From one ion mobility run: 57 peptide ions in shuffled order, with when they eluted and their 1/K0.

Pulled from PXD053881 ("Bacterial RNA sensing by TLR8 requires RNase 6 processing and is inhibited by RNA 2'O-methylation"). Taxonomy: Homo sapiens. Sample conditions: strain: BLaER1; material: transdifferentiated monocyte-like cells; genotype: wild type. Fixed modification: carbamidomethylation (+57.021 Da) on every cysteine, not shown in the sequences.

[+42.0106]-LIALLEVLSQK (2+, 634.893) RT 95.4 min; 1/K0 = 0.963
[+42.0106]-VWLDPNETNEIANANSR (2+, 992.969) RT 76.0 min; 1/K0 = 1.140
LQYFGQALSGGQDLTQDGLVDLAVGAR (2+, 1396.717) RT 87.5 min; 1/K0 = 1.407
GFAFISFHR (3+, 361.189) RT 60.4 min; 1/K0 = 0.720
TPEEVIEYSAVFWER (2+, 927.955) RT 85.9 min; 1/K0 = 1.120
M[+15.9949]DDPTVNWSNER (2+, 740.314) RT 32.2 min; 1/K0 = 0.972
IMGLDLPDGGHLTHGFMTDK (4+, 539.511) RT 72.7 min; 1/K0 = 0.826
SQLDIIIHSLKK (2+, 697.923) RT 59.2 min; 1/K0 = 1.019
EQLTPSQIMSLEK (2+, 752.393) RT 63.3 min; 1/K0 = 1.025
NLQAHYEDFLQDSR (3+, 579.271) RT 52.1 min; 1/K0 = 0.799
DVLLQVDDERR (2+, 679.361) RT 34.8 min; 1/K0 = 0.994
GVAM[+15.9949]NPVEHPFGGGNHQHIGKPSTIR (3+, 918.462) RT 29.7 min; 1/K0 = 1.001
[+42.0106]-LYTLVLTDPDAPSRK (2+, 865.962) RT 70.3 min; 1/K0 = 1.144
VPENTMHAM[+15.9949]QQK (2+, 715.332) RT 6.5 min; 1/K0 = 1.024
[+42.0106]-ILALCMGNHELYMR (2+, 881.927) RT 82.8 min; 1/K0 = 1.159
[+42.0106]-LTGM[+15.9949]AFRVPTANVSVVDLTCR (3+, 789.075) RT 77.5 min; 1/K0 = 0.921
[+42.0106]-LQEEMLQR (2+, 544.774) RT 44.4 min; 1/K0 = 0.870
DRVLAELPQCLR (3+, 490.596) RT 55.6 min; 1/K0 = 0.792
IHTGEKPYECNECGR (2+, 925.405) RT 7.3 min; 1/K0 = 1.068
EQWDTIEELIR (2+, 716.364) RT 81.6 min; 1/K0 = 1.022
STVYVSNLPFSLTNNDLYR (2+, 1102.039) RT 83.7 min; 1/K0 = 1.211
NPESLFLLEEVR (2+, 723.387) RT 78.5 min; 1/K0 = 0.992
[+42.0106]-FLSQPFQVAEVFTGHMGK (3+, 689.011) RT 94.2 min; 1/K0 = 0.931
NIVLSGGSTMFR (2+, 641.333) RT 58.2 min; 1/K0 = 0.911
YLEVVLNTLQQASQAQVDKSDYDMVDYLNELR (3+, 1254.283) RT 91.8 min; 1/K0 = 1.159
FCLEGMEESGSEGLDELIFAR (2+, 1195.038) RT 89.6 min; 1/K0 = 1.257
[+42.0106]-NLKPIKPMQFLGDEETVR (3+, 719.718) RT 67.3 min; 1/K0 = 0.917
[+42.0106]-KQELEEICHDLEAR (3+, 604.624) RT 57.4 min; 1/K0 = 0.853
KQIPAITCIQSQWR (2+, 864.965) RT 54.2 min; 1/K0 = 1.070
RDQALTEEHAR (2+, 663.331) RT 4.2 min; 1/K0 = 0.947
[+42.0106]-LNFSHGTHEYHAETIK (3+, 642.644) RT 28.8 min; 1/K0 = 0.948
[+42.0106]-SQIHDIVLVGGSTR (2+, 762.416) RT 50.9 min; 1/K0 = 1.032
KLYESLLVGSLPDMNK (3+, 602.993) RT 71.6 min; 1/K0 = 0.875
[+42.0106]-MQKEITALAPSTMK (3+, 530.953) RT 38.0 min; 1/K0 = 0.833
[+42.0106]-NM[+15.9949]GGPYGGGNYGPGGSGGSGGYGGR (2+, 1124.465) RT 35.3 min; 1/K0 = 1.166
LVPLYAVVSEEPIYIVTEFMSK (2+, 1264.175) RT 95.3 min; 1/K0 = 1.390
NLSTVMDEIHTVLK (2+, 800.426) RT 81.5 min; 1/K0 = 1.121
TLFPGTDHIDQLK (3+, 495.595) RT 53.7 min; 1/K0 = 0.819
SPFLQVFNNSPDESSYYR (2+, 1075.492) RT 74.9 min; 1/K0 = 1.200
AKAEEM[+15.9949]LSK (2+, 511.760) RT 3.0 min; 1/K0 = 0.808
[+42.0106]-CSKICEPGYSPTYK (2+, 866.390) RT 37.5 min; 1/K0 = 1.080
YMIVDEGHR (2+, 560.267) RT 18.0 min; 1/K0 = 0.870
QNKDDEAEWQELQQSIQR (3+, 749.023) RT 59.3 min; 1/K0 = 0.888
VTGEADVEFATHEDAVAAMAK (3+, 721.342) RT 57.7 min; 1/K0 = 0.907
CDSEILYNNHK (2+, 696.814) RT 13.3 min; 1/K0 = 0.973
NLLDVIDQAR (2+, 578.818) RT 73.2 min; 1/K0 = 0.880
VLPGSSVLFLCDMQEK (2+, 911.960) RT 79.8 min; 1/K0 = 1.127
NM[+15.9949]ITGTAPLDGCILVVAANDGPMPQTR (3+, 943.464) RT 81.0 min; 1/K0 = 1.143
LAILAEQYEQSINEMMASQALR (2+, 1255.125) RT 88.4 min; 1/K0 = 1.336
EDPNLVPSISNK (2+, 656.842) RT 42.4 min; 1/K0 = 0.937
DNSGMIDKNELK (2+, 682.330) RT 19.1 min; 1/K0 = 0.974
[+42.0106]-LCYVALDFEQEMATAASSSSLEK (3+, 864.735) RT 92.6 min; 1/K0 = 1.070
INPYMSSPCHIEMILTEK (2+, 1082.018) RT 71.5 min; 1/K0 = 1.225
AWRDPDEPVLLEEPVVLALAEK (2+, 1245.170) RT 87.4 min; 1/K0 = 1.323
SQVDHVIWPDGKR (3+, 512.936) RT 26.0 min; 1/K0 = 0.770
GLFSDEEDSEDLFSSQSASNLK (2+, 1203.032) RT 75.6 min; 1/K0 = 1.262
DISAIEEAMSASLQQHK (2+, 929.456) RT 78.7 min; 1/K0 = 1.185